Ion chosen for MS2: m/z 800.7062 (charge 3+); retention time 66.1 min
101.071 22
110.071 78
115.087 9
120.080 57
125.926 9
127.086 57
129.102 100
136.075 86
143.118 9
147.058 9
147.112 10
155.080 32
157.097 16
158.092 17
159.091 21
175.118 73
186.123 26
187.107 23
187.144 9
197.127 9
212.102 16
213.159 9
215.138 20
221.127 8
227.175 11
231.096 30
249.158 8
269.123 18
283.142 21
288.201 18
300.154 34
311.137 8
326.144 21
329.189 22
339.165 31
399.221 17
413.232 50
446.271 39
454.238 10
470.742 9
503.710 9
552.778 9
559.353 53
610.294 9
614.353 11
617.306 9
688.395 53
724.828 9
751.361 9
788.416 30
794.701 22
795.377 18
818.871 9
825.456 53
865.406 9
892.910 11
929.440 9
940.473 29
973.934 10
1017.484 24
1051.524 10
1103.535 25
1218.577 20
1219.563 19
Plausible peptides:
  GPGGGKYFSTTEDYDHEITGLR (confident, 99%)
Monoisotopic mass: 2399.1030 Da; Mass error: -2.6 ppm; Share of listed intensity explained: 67%; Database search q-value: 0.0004; Protein's organism: Homo sapiens; Specificity: one end was not made by the enzyme
Peak annotations: {"110.071": "Imm-H", "120.080": "Imm-F", "127.086": "a2", "136.075": "Imm-Y", "155.080": "b2", "158.092": "y1-NH3", "175.118": "y1", "186.123": "int(GK)", "187.144": "int(IT-CO)", "197.127": "int(IT-H2O)", "212.102": "b3", "215.138": "int(IT)", "231.096": "int(TE)", "269.123": "b4", "283.142": "int(YF-CO)", "288.201": "y2", "300.154": "b7-H2O^2", "311.137": "int(YF)", "326.144": "b5", "413.232": "y7^2", "446.271": "y4", "454.238": "b6", "470.742": "y8^2", "559.353": "y5", "617.306": "b7", "688.395": "y6", "724.828": "y12^2", "794.701": "parent-H2O^3", "818.871": "y14^2", "825.456": "y7", "940.473": "y8", "973.934": "y16^2", "1103.535": "y9", "1218.577": "y10"}

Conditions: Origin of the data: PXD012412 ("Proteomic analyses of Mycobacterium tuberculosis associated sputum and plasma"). Organisms in this study: Mycobacterium tuberculosis and Homo sapiens. Proteins were cut into peptides with trypsin. Instrument and fragmentation method: Q Exactive, HCD.